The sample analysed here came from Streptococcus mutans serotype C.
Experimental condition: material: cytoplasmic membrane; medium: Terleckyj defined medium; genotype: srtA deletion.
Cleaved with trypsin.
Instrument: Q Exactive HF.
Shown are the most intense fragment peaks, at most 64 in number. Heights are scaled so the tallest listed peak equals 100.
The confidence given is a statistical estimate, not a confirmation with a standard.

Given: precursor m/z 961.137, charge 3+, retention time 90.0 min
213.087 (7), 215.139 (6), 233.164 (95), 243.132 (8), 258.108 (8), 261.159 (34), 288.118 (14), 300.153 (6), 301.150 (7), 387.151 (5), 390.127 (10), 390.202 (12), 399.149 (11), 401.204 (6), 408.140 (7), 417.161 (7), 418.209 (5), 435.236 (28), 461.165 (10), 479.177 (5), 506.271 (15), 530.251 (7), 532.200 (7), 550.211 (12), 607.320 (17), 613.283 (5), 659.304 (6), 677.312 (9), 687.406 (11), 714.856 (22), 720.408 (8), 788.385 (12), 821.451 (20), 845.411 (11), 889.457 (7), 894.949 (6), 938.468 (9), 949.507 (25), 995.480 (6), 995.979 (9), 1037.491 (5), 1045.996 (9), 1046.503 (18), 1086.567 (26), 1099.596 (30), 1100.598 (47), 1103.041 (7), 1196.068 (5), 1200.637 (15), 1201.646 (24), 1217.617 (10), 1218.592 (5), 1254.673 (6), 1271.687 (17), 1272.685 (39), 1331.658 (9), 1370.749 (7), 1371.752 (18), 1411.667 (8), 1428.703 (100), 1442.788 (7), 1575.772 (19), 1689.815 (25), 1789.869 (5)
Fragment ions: {"y3 +PYR": 435.236, "y4 +A": 506.271, "y5 +T": 607.320, "y6 +L": 720.408, "y7 +T": 821.451, "y8 +Q": 949.507, "y9 +H": 1086.567, "y10 +M": 1217.617, "y11 +N": 1331.658, "y12 +P": 1428.703, "y12++": 714.856, "y13 +F": 1575.772, "y13++": 788.385, "y14 +N": 1689.815, "y14++": 845.411, "y15++ +V": 894.949, "y16++ +S": 938.468, "y17++ +N[+0.9840]": 995.979, "y18++ +T": 1046.503, "y19++ +I": 1103.041, "y21++ +GE": 1196.068, "b2 +FI": 261.159, "b3 +E": 390.202, "b6 +TGE": 677.312, "y3-NH3": 418.209, "y12-NH3": 1411.667, "y18-H2O++": 1037.491, "b6-H2O": 659.304, "a2": 233.164, "int(IT)": 215.139, "int(IE)": 243.132, "int(ETG)": 288.118, "int(GEI)": 300.153, "int(SVN)": 301.150, "int(IETG)": 401.204, "int(ETGE)": 417.161}
Candidates:
1) FIETGEITN[+0.9840]SVNFPNMHQTLTAPYR: 90%
PTMs: deamidation on N9
Share of listed intensity explained: 64%
Cleavages seen: 20 of 24
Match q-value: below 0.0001
Order not fixed by the main ion series: F1-I2, G5-E6, P23-R25